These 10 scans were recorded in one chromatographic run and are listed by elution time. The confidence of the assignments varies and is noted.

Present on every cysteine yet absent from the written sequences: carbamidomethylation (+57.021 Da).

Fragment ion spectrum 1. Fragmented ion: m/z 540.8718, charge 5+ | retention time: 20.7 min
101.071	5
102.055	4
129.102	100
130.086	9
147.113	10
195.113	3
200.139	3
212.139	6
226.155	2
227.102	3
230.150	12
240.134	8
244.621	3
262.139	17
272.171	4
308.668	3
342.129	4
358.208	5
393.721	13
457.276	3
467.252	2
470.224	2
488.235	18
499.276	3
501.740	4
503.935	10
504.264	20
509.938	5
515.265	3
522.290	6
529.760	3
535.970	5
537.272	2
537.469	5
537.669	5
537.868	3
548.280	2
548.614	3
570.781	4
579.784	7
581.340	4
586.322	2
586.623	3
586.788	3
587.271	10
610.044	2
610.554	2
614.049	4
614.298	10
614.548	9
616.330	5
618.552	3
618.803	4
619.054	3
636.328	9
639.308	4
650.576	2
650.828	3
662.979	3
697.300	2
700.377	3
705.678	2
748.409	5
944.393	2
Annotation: 147.11 y(1), 262.14 y(2), 488.24 y(4), 244.62 y(4)^2, 616.33 y(5), 308.67 y(5)^2, 393.72 y(7)^2, 515.27 y(9)^2, 579.78 y(10)^2, 636.33 y(11)^2, 700.38 y(12)^2, 467.25 y(12)^3, 509.94 y(13)^3, 548.28 y(14)^3, 586.62 y(15)^3, 662.98 y(17)^3, 705.68 y(18)^3, 230.15 b(2), 358.21 b(3), 457.28 b(4), 586.32 b(5), 529.76 b(9)^2, 587.27 b(10)^2, 129.10 y(1)-H2O, 130.09 y(1)-NH3, 470.22 y(4)-H2O, 570.78 y(10)-H2O^2, 212.14 b(2)-H2O, 537.27 precursor-H2O^5, 537.47 precursor-NH3^5, 226.16 internal KP, 227.10 internal PE, 342.13 internal PED, 101.07 immonium Q, 102.06 immonium E, 537.67 precursor-NH3^5 isotope, 537.87 precursor-NH3^5 2nd isotope, 548.61 y(14)^3 isotope
Candidate peptides: {"TKQVEKNDDDQKIEQDGIKPEDK": 0.99}
Backbone bonds with an ion: 17 of 22
Protein match: Neuromodulin (GAP43, P17677)
Location: 8-30
Protein's organism: Homo sapiens

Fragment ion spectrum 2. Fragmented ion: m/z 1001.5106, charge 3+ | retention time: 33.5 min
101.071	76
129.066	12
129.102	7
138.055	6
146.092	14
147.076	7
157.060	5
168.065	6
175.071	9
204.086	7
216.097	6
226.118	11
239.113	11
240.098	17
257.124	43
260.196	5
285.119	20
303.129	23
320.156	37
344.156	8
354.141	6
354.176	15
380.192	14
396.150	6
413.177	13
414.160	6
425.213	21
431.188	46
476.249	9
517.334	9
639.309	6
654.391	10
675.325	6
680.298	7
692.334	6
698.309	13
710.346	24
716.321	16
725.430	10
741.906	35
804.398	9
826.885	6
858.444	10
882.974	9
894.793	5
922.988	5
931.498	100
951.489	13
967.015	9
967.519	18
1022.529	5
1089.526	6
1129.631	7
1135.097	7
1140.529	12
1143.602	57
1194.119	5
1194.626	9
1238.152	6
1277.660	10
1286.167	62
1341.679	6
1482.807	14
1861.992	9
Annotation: 260.20 y(2), 517.33 y(4), 654.39 y(5), 725.43 y(6), 1129.63 y(10), 1482.81 y(13), 741.91 y(13)^2, 882.97 y(16)^2, 1861.99 y(17), 931.50 y(17)^2, 967.02 y(18)^2, 1143.60 y(21)^2, 1194.12 y(22)^2, 1286.17 y(24)^2, 175.07 b(2), 303.13 b(3), 431.19 b(4), 716.32 b(7), 1140.53 b(11), 129.10 y(1)-H2O, 922.99 y(17)-NH3^2, 1022.53 y(19)-NH3^2, 1135.10 y(21)-NH3^2, 1277.66 y(24)-NH3^2, 1341.68 y(25)-NH3^2, 157.06 b(2)-H2O, 285.12 b(3)-H2O, 413.18 b(4)-H2O, 414.16 b(4)-NH3, 698.31 b(7)-H2O, 147.08 a(2), 216.10 internal SQ, 226.12 internal QP, 257.12 internal QQ, 344.16 internal SQQ, 354.18 internal QQP, 380.19 internal PPGQ, 425.21 internal PQQA, 639.31 internal PSTPQQ, 101.07 immonium Q, 967.52 y(18)^2 isotope, 1194.63 y(22)^2 isotope
Candidate peptides: {"SSQQPSTPQQAPPGQPQQGTFVAHKEIK as its M+1 isotope": 0.90}
Backbone bonds with an ion: 14 of 27
Protein match: Zinc finger CCCH domain-containing protein 18 (ZC3H18, Q86VM9)
Location: 790-817
Protein's organism: Homo sapiens

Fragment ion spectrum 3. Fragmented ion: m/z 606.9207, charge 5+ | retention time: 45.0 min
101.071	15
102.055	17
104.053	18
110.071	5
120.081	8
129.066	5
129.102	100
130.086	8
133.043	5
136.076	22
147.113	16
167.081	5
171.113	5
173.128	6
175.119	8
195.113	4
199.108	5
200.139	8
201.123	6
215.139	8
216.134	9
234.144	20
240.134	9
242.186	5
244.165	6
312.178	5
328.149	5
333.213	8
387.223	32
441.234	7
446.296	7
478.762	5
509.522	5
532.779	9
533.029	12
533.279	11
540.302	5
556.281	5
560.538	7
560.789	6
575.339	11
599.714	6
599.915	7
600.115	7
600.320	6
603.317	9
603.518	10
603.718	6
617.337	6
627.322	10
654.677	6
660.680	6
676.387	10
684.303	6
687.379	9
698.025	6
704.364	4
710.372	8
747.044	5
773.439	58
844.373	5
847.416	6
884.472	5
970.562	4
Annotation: 147.11 y(1), 234.14 y(2), 333.21 y(3), 446.30 y(4), 575.34 y(5), 676.39 y(6), 773.44 y(7), 387.22 y(7)^2, 129.10 y(1)-H2O, 130.09 y(1)-NH3, 216.13 y(2)-H2O, 215.14 y(4)-NH3^2, 884.47 y(8)-NH3, 627.32 b(11)-H2O^2, 102.06 a(1), 603.32 precursor-NH3^5, 328.15 internal PTE, 441.23 internal PTEL, 540.30 internal PTELV, 101.07 immonium Q, 104.05 immonium M, 603.52 precursor-NH3^5 isotope, 603.72 precursor-NH3^5 2nd isotope
Candidate peptides: {"EEKPSVSKEEKPSVSKVEMQPTELVSK as its M+1 isotope": 0.90}
Backbone bonds with an ion: 7 of 26
Protein match: Band 4.1-like protein 2 (EPB41L2, O43491)
Location: 145-171
Protein's organism: Homo sapiens

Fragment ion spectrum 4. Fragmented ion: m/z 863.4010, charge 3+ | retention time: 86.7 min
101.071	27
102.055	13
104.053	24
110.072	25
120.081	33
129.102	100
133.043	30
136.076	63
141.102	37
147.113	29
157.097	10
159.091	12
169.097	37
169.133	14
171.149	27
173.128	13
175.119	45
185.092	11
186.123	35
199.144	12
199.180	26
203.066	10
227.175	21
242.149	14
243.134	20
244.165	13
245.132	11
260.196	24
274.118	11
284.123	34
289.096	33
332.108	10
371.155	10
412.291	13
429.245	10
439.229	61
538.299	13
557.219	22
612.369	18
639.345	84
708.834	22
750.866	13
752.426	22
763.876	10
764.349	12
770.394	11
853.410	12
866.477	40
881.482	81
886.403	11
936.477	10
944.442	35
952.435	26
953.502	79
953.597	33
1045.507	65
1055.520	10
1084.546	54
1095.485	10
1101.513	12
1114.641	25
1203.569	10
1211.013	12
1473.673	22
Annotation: 175.12 y(1), 439.23 y(3), 538.30 y(4), 639.35 y(5), 752.43 y(6), 866.48 y(7), 953.50 y(8), 1084.55 y(9), 186.12 b(2), 412.29 b(4), 612.37 b(6), 1101.51 b(10), 936.48 y(8)-NH3, 169.10 b(2)-NH3, 141.10 b(3)-H2O^2, 101.07 immonium Q, 102.06 immonium E, 104.05 immonium M, 133.04 immonium C(cam), 136.08 immonium Y
Candidate peptides: {"GKLIEAEDNMNCQMSNITVTYR as its M+1 isotope": 0.50, "GKLIEAEDNMN[Deamidated]CQMSNITVTYR": 0.25, "GKLIEAEDNMNCQ[Deamidated]MSNITVTYR": 0.15}
Protein match: Small nuclear ribonucleoprotein Sm D3 (SNRPD3, P62318)
Location: 30-51
Protein's organism: Homo sapiens

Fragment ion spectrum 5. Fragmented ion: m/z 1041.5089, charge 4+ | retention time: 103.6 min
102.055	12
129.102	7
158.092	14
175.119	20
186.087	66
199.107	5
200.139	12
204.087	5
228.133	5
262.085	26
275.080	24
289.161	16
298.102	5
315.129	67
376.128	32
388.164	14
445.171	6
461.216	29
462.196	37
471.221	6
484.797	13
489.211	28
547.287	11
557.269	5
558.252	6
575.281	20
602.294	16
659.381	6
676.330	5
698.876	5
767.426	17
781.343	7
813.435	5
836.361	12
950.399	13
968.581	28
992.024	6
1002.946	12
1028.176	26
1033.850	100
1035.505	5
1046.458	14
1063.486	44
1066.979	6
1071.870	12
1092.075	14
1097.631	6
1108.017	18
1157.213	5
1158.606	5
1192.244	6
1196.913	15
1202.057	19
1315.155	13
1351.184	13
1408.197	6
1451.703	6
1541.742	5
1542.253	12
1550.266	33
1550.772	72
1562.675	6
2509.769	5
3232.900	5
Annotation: 175.12 y(1), 289.16 y(2), 659.38 y(5), 968.58 y(8), 484.80 y(8)^2, 1097.63 y(9), 698.88 y(12)^2, 992.02 y(17)^2, 1092.08 y(19)^2, 1315.16 y(23)^2, 1408.20 y(25)^2, 1451.70 y(26)^2, 1550.77 y(28)^2, 1071.87 y(29)^3, 1196.91 y(32)^3, 186.09 b(2), 315.13 b(3), 462.20 b(4), 575.28 b(5), 676.33 b(6), 836.36 b(7), 950.40 b(8), 1063.49 b(9), 1541.74 y(28)-H2O^2, 1542.25 y(28)-NH3^2, 298.10 b(3)-NH3, 445.17 b(4)-NH3, 557.27 b(5)-H2O, 558.25 b(5)-NH3, 1046.46 b(9)-NH3, 158.09 a(2), 547.29 a(5), 199.11 internal PT, 200.14 internal NI-CO, 228.13 internal NI, 262.09 internal TC, 275.08 internal CN, 376.13 internal TCN, 388.16 internal CNI, 489.21 internal LTCN, 102.06 immonium E
Candidate peptides: {"NAEFLTCNIPTSN[Deamidated]ASNNMVTTEKVENGQEPVIKLENR": 0.40, "NAEFLTCNIPTSNASN[Deamidated]NMVTTEKVENGQEPVIKLENR": 0.30, "NAEFLTCNIPTSNASNN[Deamidated]MVTTEKVENGQEPVIKLENR": 0.25}
Protein match: Double-stranded RNA-specific adenosine deaminase (ADAR, P55265)
Location: 386-422
Protein's organism: Homo sapiens

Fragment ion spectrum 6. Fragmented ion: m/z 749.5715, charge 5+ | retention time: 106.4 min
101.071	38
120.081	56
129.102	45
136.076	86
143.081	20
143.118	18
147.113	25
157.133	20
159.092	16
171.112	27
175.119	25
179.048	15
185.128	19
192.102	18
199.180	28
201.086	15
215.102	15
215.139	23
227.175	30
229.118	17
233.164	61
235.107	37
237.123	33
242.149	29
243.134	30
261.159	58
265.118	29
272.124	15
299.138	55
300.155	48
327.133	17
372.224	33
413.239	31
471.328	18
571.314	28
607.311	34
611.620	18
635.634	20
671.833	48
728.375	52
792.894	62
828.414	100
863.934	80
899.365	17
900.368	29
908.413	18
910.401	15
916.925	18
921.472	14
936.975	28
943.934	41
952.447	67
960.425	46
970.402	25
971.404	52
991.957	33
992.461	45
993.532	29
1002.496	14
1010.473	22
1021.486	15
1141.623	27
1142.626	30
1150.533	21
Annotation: 147.11 y(1), 372.22 y(3), 607.31 y(12)^2, 671.83 y(13)^2, 728.38 y(14)^2, 792.89 y(15)^2, 828.41 y(16)^2, 863.93 y(17)^2, 916.93 b(16)^2, 611.62 b(16)^3, 952.45 b(17)^2, 129.10 y(1)-H2O, 120.08 b(2)-H2O^2, 908.41 b(16)-NH3^2, 943.93 b(17)-NH3^2, 101.07 a(1), 272.12 internal AAE, 300.16 internal LDA, 413.24 internal LDAL
Candidate peptides: {"QKNKSEDSTKDDIDLDALAAEIEGAGAAKEQEPQK as its M+1 isotope": 0.90}
Backbone bonds with an ion: 10 of 34
Protein match: Eukaryotic translation initiation factor 5B (EIF5B, O60841)
Location: 5-39
Protein's organism: Homo sapiens

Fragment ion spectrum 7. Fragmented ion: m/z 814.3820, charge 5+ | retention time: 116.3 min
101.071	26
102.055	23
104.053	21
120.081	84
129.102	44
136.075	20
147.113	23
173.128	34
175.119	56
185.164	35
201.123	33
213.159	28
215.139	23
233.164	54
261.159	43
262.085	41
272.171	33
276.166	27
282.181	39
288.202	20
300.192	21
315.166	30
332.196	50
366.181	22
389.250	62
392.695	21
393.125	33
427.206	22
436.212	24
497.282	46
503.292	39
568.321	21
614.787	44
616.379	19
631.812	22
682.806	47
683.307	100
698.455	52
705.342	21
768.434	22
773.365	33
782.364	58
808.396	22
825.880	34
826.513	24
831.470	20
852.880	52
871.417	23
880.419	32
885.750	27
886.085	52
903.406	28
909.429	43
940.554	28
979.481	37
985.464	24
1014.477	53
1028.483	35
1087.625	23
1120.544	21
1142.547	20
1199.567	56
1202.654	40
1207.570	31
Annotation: 147.11 y(1), 808.40 y(7), 852.88 y(15)^2, 903.41 y(16)^2, 885.75 y(23)^3, 909.43 y(24)^3, 985.46 y(26)^3, 1028.48 y(27)^3, 392.70 b(7)^2, 871.42 b(8), 436.21 b(8)^2, 614.79 b(11)^2, 129.10 y(1)-H2O, 427.21 b(8)-H2O^2, 101.07 immonium Q, 102.06 immonium E, 120.08 immonium F, 886.09 y(23)^3 isotope
Candidate peptides: {"TPKEEAQSLEDLAGFKELFQTPDHTEESTTDDKTTK as its M+1 isotope": 0.50, "TPKEEAQSLEDLAGFKELFQ[Deamidated]TPDHTEESTTDDKTTK": 0.40}
Protein match: Proliferation marker protein Ki-67 (MKI67, P46013)
Location: 2065-2100
Protein's organism: Homo sapiens

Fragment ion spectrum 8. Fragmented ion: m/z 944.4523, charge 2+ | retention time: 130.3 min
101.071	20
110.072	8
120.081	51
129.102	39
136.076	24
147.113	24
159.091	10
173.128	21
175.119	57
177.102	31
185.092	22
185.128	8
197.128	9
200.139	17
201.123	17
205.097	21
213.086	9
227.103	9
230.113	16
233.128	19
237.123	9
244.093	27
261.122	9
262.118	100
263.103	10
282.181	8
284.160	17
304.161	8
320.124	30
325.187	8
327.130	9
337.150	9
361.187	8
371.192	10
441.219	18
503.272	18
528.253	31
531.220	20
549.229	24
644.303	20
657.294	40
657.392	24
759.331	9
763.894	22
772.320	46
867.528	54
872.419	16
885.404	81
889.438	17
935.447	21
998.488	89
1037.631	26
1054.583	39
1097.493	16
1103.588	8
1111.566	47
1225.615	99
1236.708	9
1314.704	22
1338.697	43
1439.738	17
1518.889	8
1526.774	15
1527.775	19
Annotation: 175.12 y(1), 304.16 y(2), 441.22 y(3), 528.25 y(4), 657.29 y(5), 772.32 y(6), 885.40 y(7), 998.49 y(8), 1111.57 y(9), 1225.62 y(10), 1338.70 y(11), 1439.74 y(12), 205.10 b(2), 320.12 b(3), 549.23 b(5), 889.44 b(8), 531.22 b(5)-H2O, 644.30 b(6)-H2O, 759.33 b(7)-NH3, 872.42 b(8)-NH3, 177.10 a(2), 935.45 precursor-NH3^2, 230.11 internal QT, 244.09 internal DQ, 263.10 internal FD, 101.07 immonium Q, 110.07 immonium H, 120.08 immonium F
Candidate peptides: {"GFDQTINLILDESHER as its M+1 isotope": 0.90}
Backbone bonds with an ion: 14 of 15
Protein match: U6 snRNA-associated Sm-like protein LSm8 (LSM8, O95777)
Location: 29-44
Protein's organism: Homo sapiens

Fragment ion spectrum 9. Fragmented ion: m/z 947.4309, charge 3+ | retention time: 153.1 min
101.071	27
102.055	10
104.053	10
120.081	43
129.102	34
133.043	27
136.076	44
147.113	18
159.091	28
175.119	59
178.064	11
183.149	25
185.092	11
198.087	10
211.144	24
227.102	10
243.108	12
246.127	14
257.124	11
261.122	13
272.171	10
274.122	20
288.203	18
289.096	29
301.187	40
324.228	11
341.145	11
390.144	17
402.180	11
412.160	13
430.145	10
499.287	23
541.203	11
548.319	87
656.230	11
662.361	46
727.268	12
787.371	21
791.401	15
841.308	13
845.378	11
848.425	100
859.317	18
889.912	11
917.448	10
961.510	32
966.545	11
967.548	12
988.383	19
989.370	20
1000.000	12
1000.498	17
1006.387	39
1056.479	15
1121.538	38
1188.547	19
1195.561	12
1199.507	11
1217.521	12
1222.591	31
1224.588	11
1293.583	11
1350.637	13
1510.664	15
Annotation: 175.12 y(1), 288.20 y(2), 548.32 y(4), 662.36 y(5), 791.40 y(6), 848.43 y(7), 961.51 y(8), 1121.54 y(9), 1222.59 y(10), 1350.64 y(11), 1510.66 y(12), 917.45 y(15)^2, 243.11 b(2), 859.32 b(7), 1006.39 b(8), 412.16 b(3)-NH3, 541.20 b(4)-NH3, 656.23 b(5)-NH3, 727.27 b(6)-NH3, 841.31 b(7)-H2O, 988.38 b(8)-H2O, 989.37 b(8)-NH3, 1199.51 b(10)-NH3, 101.07 a(1), 183.15 internal PI-CO, 211.14 internal PI, 246.13 internal LC-CO, 261.12 internal PY, 274.12 internal LC, 289.10 internal CQ, 324.23 internal PIL, 341.15 internal ENP, 390.14 internal CQT, 402.18 internal LCQ, 102.06 immonium E, 120.08 immonium F, 133.04 immonium C(cam), 136.08 immonium Y, 159.09 immonium W
Candidate peptides: {"QNWEDADFPILCQTCLGENPYIR as its M+1 isotope": 0.90}
Backbone bonds with an ion: 14 of 22
Protein match: Pre-mRNA-splicing factor RBM22 (RBM22, Q9NW64)
Location: 13-35
Protein's organism: Homo sapiens

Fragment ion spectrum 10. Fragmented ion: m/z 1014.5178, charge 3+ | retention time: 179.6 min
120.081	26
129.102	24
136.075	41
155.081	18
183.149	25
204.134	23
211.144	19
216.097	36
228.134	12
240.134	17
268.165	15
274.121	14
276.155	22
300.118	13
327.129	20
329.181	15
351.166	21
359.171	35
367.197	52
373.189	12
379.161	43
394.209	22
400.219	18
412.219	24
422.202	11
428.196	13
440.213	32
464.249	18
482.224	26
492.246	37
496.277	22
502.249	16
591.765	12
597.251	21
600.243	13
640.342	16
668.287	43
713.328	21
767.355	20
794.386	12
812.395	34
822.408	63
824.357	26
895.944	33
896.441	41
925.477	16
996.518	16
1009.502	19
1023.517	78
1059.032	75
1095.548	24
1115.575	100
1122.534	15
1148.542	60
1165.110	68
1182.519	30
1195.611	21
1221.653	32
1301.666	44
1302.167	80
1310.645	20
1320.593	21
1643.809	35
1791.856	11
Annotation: 204.13 y(2), 367.20 y(3), 482.22 y(4), 597.25 y(5), 668.29 y(6), 767.36 y(7), 1122.53 y(10), 1023.52 y(18)^2, 1059.03 y(19)^2, 1115.58 y(20)^2, 1165.11 y(21)^2, 1221.65 y(22)^2, 1301.67 y(23)^2, 327.13 b(4), 440.21 b(5), 600.24 b(6), 713.33 b(7), 812.40 b(8), 925.48 b(9), 996.52 b(10), 129.10 y(1)-H2O, 422.20 b(5)-H2O, 794.39 b(8)-H2O, 412.22 a(5), 155.08 internal GP, 183.15 internal PI-CO, 211.14 internal PI, 228.13 internal QV, 268.17 internal GPI, 274.12 internal IC, 373.19 internal CLV, 428.20 internal GPIC, 136.08 immonium Y, 1302.17 y(23)^2 isotope
Candidate peptides: {"GDGPICLVLAPTRELAQQVQQVADDYGK": 0.99}
Backbone bonds with an ion: 14 of 27
Protein match: Probable ATP-dependent RNA helicase DDX17 (DDX17, Q92841)
Location: 242-269
Protein's organism: Homo sapiens

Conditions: Taxon: Homo sapiens. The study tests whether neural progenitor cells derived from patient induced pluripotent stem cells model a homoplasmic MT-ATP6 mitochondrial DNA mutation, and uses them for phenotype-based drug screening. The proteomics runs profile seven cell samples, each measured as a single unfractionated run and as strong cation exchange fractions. Sample details: method: strong cation exchange fractionation; extract: strong cation exchange peptide fraction; fraction: SCX fraction 5. Enzymatic digestion was performed using trypsin. Fragmentation | HCD.